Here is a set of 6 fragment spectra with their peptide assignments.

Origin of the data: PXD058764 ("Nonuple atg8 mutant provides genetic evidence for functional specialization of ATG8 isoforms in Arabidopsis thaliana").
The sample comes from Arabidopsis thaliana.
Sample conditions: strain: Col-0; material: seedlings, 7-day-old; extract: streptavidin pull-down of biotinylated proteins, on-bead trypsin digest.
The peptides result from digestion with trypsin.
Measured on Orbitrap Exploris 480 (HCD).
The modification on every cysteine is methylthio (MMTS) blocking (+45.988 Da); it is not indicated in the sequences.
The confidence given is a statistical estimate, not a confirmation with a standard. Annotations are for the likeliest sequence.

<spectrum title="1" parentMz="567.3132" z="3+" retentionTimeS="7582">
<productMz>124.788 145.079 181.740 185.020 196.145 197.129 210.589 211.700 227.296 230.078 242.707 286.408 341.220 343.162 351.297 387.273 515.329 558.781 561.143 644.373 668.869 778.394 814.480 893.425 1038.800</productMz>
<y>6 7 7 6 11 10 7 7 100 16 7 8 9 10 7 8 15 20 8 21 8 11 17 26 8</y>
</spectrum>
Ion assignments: 515.33 y4, 644.37 y5, 814.48 y7, 230.08 b2, 343.16 b3, 341.22 internal NLL
Ranking:
  DNLLSTLEGIEILNR	90%
Mass error: +1.5 ppm
Explained intensity: 24%
Residues whose order the peaks leave open: D1-N2, L4-E8, G9-I10, I12-R15

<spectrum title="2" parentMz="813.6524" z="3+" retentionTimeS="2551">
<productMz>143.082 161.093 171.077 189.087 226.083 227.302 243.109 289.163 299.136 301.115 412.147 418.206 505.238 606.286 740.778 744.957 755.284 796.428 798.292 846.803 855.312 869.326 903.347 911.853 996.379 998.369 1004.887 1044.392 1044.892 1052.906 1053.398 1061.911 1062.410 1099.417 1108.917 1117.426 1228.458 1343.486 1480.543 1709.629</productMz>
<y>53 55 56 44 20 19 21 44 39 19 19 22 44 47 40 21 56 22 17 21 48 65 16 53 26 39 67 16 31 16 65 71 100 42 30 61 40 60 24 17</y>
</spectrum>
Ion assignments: 289.16 y2, 418.21 y3, 505.24 y4, 606.29 y5, 755.28 y6, 869.33 y7, 998.37 y8, 1099.42 y9, 1228.46 y10, 1343.49 y11, 1480.54 y12, 740.78 y12(2+), 798.29 y13(2+), 1709.63 y14, 855.31 y14(2+), 911.85 y15(2+), 1004.89 y17(2+), 1061.91 y18(2+), 189.09 b2, 846.80 y14-17(2+), 903.35 y15-17(2+), 996.38 y17-17(2+), 1052.91 y18-18(2+), 1053.40 y18-17(2+), 1117.43 y19-17(2+), 171.08 b2-18, 299.14 b3-18, 161.09 a2, 243.11 internal QN, 301.12 internal NGE, 1062.41 y18(2+) isotope
Ranking:
  STQNGEINDHDETENCTSENR	99%
Mass error: +0.3 ppm
Explained intensity: 85%
Residues whose order the peaks leave open: S1-T2, G5-E6, N20-R21

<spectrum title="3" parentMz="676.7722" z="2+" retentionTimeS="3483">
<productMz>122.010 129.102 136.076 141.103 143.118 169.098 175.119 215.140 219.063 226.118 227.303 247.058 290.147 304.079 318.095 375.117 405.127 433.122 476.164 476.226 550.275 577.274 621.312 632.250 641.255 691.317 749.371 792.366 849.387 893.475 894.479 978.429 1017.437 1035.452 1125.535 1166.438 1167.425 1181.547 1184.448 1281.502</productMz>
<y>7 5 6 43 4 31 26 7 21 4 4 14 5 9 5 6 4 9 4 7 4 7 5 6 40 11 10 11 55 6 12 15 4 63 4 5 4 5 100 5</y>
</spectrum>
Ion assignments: 175.12 y1, 290.15 y2, 476.23 y3, 577.27 y4, 691.32 y5, 792.37 y6, 849.39 y7, 978.43 y8, 1035.45 y9, 1184.45 y10, 1281.50 y11, 641.26 y11(2+), 169.10 b2, 318.10 b3, 375.12 b4, 1017.44 y9-18, 1166.44 y10-18, 1167.43 y10-17, 632.25 y11-18(2+), 141.10 a2, 219.06 internal PC-28, 247.06 internal PC, 304.08 internal PCG, 433.12 internal PCGE
Ranking:
  APCGEGTNTWDR	99%
Mass error: +1.0 ppm
Explained intensity: 85%
Residues whose order the peaks leave open: none

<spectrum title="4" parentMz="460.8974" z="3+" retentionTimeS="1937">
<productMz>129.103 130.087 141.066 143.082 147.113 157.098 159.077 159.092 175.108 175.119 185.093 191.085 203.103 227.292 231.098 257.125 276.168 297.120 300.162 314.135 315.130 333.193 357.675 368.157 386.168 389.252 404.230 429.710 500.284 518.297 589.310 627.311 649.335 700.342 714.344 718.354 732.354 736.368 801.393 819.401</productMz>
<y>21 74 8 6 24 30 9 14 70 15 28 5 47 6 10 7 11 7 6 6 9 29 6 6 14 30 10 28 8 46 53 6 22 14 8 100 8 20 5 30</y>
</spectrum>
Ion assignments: 175.12 y1, 276.17 y2, 389.25 y3, 518.30 y4, 649.34 y5, 736.37 y6, 732.35 b7, 500.28 y4-18, 718.35 y6-18, 819.40 y7-18, 627.31 b6-18, 714.34 b7-18, 357.68 b7-18(2+), 297.12 internal EQG-18, 315.13 internal EQG
Ranking:
  KTEQGTSMELTR	99%
Mass error: -0.8 ppm
Explained intensity: 38%
Residues whose order the peaks leave open: K1-T6

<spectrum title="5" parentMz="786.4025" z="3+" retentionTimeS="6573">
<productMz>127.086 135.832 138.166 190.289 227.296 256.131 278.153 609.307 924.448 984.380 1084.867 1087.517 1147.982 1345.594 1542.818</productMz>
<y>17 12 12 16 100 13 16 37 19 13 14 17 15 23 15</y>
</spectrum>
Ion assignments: 278.15 y2, 609.31 y5, 924.45 y8, 1087.52 y9, 1345.59 y11, 256.13 internal GPT
Ranking:
  TSGPTLTLIKEEYDSLPSFMK	90%
Mass error: -0.7 ppm
Explained intensity: 37%
Residues whose order the peaks leave open: T1-K10, D14-L16, P17-F19, M20-K21

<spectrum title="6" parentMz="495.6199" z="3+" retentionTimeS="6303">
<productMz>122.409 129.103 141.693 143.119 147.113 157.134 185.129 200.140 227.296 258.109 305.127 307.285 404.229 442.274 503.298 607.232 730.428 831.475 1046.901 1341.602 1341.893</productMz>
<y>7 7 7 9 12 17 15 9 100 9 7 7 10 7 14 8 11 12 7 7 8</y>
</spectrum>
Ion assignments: 147.11 y1, 404.23 y3, 503.30 y4, 730.43 y6, 831.48 y7, 185.13 b2, 129.10 y1-18, 200.14 y2-18, 157.13 a2, 258.11 internal GEA
Ranking:
  LAVGEALTNLVWAK	90%
Mass error: -1.3 ppm
Explained intensity: 40%
Residues whose order the peaks leave open: L1-A2, V3-L7, N9-L10, W12-A13